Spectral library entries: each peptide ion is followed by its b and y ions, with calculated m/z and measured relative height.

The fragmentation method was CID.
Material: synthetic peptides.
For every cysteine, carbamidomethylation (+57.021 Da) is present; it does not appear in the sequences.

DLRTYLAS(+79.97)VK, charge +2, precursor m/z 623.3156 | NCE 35
m/z 229.118, intensità 1 <b(2)>
m/z 246.181, intensità 6 <y(2)>
m/z 385.219, intensità 4 <b(3)>
m/z 413.180, intensità 5 <y(3)>
m/z 417.229, intensità 2 <b(7)++>
m/z 484.217, intensità 3 <y(4)>
m/z 486.267, intensità 3 <b(4)>
m/z 500.729, intensità 1 <b(8)++>
m/z 509.260, intensità 4 <y(8)++>
m/z 565.802, intensità 100 <y(9)++>
m/z 597.301, intensità 6 <y(5)>
m/z 649.330, intensità 3 <b(5)>
m/z 760.364, intensità 4 <y(6)>
m/z 762.414, intensità 7 <b(6)>
m/z 833.452, intensità 9 <b(7)>
m/z 861.412, intensità 7 <y(7)>
m/z 1099.518, intensità 2 <b(9)>

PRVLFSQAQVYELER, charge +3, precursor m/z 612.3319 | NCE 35
m/z 254.161, intensità 3 <b(2)>
m/z 304.162, intensità 5 <y(2)>
m/z 350.711, intensità 1 <b(6)++>
m/z 353.230, intensità 1 <b(3)>
m/z 355.179, intensità 6 <y(5)++>
m/z 404.714, intensità 4 <y(6)++>
m/z 414.740, intensità 11 <b(7)++>
m/z 417.246, intensità 11 <y(3)>
m/z 450.259, intensità 17 <b(8)++>
m/z 466.314, intensità 5 <b(4)>
m/z 468.743, intensità 7 <y(7)++>
m/z 504.261, intensità 7 <y(8)++>
m/z 514.288, intensità 40 <b(9)++>
m/z 546.288, intensità 21 <y(4)>
m/z 563.822, intensità 61 <b(10)++>
m/z 568.291, intensità 2 <y(9)++>
m/z 645.354, intensità 12 <b(11)++>
m/z 685.341, intensità 3 <y(11)++>
m/z 700.414, intensità 4 <b(6)>
m/z 709.352, intensità 100 <y(5)>
m/z 766.417, intensità 10 <b(13)++>
m/z 808.420, intensità 40 <y(6)>
m/z 828.473, intensità 11 <b(7)>
m/z 830.938, intensità 6 <b(14)++>
m/z 899.510, intensità 10 <b(8)>
m/z 936.479, intensità 19 <y(7)>
m/z 1007.516, intensità 7 <y(8)>
m/z 1027.568, intensità 6 <b(9)>
m/z 1126.637, intensità 2 <b(10)>

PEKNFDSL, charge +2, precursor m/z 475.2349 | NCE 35
m/z 219.134, intensità 50 <y(2)>
m/z 227.103, intensità 31 <b(2)>
m/z 235.124, intensità 2 <b(4)++>
m/z 308.658, intensità 2 <b(5)++>
m/z 334.161, intensità 11 <y(3)>
m/z 355.198, intensità 14 <b(3)>
m/z 362.187, intensità 2 <y(6)++>
m/z 366.172, intensità 51 <b(6)++>
m/z 409.688, intensità 100 <b(7)++>
m/z 426.709, intensità 2 <y(7)++>
m/z 469.241, intensità 15 <b(4)>
m/z 481.229, intensità 1 <y(4)>
m/z 595.272, intensità 5 <y(5)>
m/z 616.309, intensità 20 <b(5)>
m/z 723.367, intensità 78 <y(6)>
m/z 731.336, intensità 77 <b(6)>
m/z 818.368, intensità 20 <b(7)>
m/z 852.410, intensità 36 <y(7)>

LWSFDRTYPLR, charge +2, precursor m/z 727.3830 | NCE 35
m/z 300.171, intensità 9 <b(2)>
m/z 325.187, intensità 2 <y(5)++>
m/z 385.256, intensità 14 <y(3)>
m/z 387.203, intensità 3 <b(3)>
m/z 403.238, intensità 100 <y(6)++>
m/z 460.751, intensità 2 <y(7)++>
m/z 534.271, intensità 4 <b(4)>
m/z 535.259, intensità 2 <b(8)++>
m/z 548.319, intensità 14 <y(4)>
m/z 577.801, intensità 11 <y(9)++>
m/z 583.785, intensità 1 <b(9)++>
m/z 640.327, intensità 2 <b(10)++>
m/z 649.298, intensità 29 <b(5)>
m/z 670.841, intensità 11 <y(10)++>
m/z 805.399, intensità 21 <b(6)>
m/z 906.447, intensità 5 <b(7)>
m/z 1069.510, intensità 30 <b(8)>
m/z 1154.595, intensità 2 <y(9)>
m/z 1166.563, intensità 1 <b(9)>
m/z 1279.647, intensità 41 <b(10)>

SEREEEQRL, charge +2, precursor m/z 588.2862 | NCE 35
m/z 217.082, intensità 3 <b(2)>
m/z 288.203, intensità 3 <y(2)>
m/z 373.183, intensità 8 <b(3)>
m/z 380.659, intensità 3 <b(6)++>
m/z 416.262, intensità 73 <y(3)>
m/z 444.688, intensità 3 <b(7)++>
m/z 480.249, intensità 76 <y(7)++>
m/z 502.226, intensità 12 <b(4)>
m/z 522.739, intensità 51 <b(8)++>
m/z 545.304, intensità 30 <y(4)>
m/z 631.268, intensità 34 <b(5)>
m/z 674.347, intensità 16 <y(5)>
m/z 760.311, intensità 100 <b(6)>
m/z 803.389, intensità 22 <y(6)>
m/z 888.369, intensità 8 <b(7)>

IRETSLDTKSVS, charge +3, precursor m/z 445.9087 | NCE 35
m/z 205.118, intensità 2 <y(2)>
m/z 261.150, intensità 4 <y(5)++>
m/z 270.192, intensità 5 <b(2)>
m/z 292.150, intensità 1 <y(3)>
m/z 294.161, intensità 10 <b(5)++>
m/z 318.664, intensità 32 <y(6)++>
m/z 350.703, intensità 67 <b(6)++>
m/z 375.206, intensità 27 <y(7)++>
m/z 399.235, intensità 6 <b(3)>
m/z 408.217, intensità 48 <b(7)++>
m/z 418.722, intensità 4 <y(8)++>
m/z 420.245, intensità 13 <y(4)>
m/z 458.740, intensità 12 <b(8)++>
m/z 500.283, intensità 6 <b(4)>
m/z 521.293, intensità 35 <y(5)>
m/z 522.788, intensità 12 <b(9)++>
m/z 566.304, intensità 6 <b(10)++>
m/z 587.315, intensità 58 <b(5)>
m/z 615.838, intensità 93 <b(11)++>
m/z 636.320, intensità 100 <y(6)>
m/z 700.399, intensità 23 <b(6)>
m/z 749.404, intensità 5 <y(7)>
m/z 815.426, intensità 3 <b(7)>

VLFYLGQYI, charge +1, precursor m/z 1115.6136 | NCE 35
m/z 480.245, intensità 1 <y(4)>
m/z 523.292, intensità 6 <b(4)>
m/z 593.329, intensità 12 <y(5)>
m/z 636.376, intensità 17 <b(5)>
m/z 693.397, intensità 9 <b(6)>
m/z 756.393, intensità 13 <y(6)>
m/z 821.456, intensità 38 <b(7)>
m/z 903.461, intensità 12 <y(7)>
m/z 984.519, intensità 100 <b(8)>

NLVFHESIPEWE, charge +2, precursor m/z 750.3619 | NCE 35
m/z 334.140, intensità 8 <y(2)>
m/z 560.235, intensità 97 <y(4)>
m/z 583.796, intensità 2 <b(10)++>
m/z 587.264, intensità 1 <y(9)++>
m/z 611.330, intensità 2 <b(5)>
m/z 636.798, intensità 3 <y(10)++>
m/z 673.319, intensità 3 <y(5)>
m/z 676.835, intensità 10 <b(11)++>
m/z 693.340, intensità 3 <y(11)++>
m/z 740.373, intensità 4 <b(6)>
m/z 827.405, intensità 3 <b(7)>
m/z 940.489, intensità 100 <b(8)>
m/z 1037.542, intensità 2 <b(9)>
m/z 1166.584, intensità 5 <b(10)>
m/z 1173.521, intensità 2 <y(9)>
m/z 1272.589, intensità 2 <y(10)>

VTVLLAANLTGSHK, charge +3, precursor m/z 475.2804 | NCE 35
m/z 201.123, intensità 7 <b(2)>
m/z 413.276, intensità 2 <b(4)>
m/z 414.222, intensità 2 <y(8)++>
m/z 449.741, intensità 4 <y(9)++>
m/z 506.283, intensità 13 <y(10)++>
m/z 562.825, intensità 29 <y(11)++>
m/z 612.359, intensità 100 <y(12)++>
m/z 662.883, intensità 20 <y(13)++>
m/z 668.434, intensità 8 <b(7)>

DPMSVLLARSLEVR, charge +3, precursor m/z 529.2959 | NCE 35
m/z 175.119, intensità 1 <y(1)>
m/z 213.087, intensità 5 <b(2)>
m/z 274.187, intensità 20 <y(2)>
m/z 344.127, intensità 9 <b(3)>
m/z 380.227, intensità 7 <y(6)++>
m/z 403.230, intensità 4 <y(3)>
m/z 415.746, intensità 25 <y(7)++>
m/z 431.159, intensità 10 <b(4)>
m/z 472.288, intensità 40 <y(8)++>
m/z 492.271, intensità 34 <b(9)++>
m/z 516.314, intensità 3 <y(4)>
m/z 535.787, intensità 2 <b(10)++>
m/z 578.364, intensità 36 <y(10)++>
m/z 592.329, intensità 2 <b(11)++>
m/z 603.346, intensità 14 <y(5)>
m/z 621.880, intensità 95 <y(11)++>
m/z 643.312, intensità 7 <b(6)>
m/z 656.850, intensità 3 <b(12)++>
m/z 687.400, intensità 100 <y(12)++>
m/z 706.384, intensità 8 <b(13)++>
m/z 735.927, intensità 2 <y(13)++>
m/z 756.396, intensità 5 <b(7)>
m/z 827.433, intensità 2 <b(8)>

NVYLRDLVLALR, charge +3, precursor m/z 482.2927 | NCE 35
m/z 175.119, intensità 1 <y(1)>
m/z 214.119, intensità 11 <b(2)>
m/z 236.666, intensità 3 <y(4)++>
m/z 286.200, intensità 2 <y(5)++>
m/z 288.203, intensità 3 <y(2)>
m/z 359.240, intensità 10 <y(3)>
m/z 377.182, intensità 3 <b(3)>
m/z 381.201, intensità 2 <b(6)++>
m/z 437.743, intensità 11 <b(7)++>
m/z 472.324, intensità 23 <y(4)>
m/z 534.848, intensità 8 <y(9)++>
m/z 543.819, intensità 8 <b(9)++>
m/z 571.393, intensità 9 <y(5)>
m/z 579.338, intensità 2 <b(10)++>
m/z 616.380, intensità 100 <y(10)++>
m/z 635.880, intensità 1 <b(11)++>
m/z 665.914, intensità 3 <y(11)++>
m/z 684.477, intensità 1 <y(6)>
m/z 761.394, intensità 2 <b(6)>
m/z 874.478, intensità 4 <b(7)>
m/z 973.547, intensità 2 <b(8)>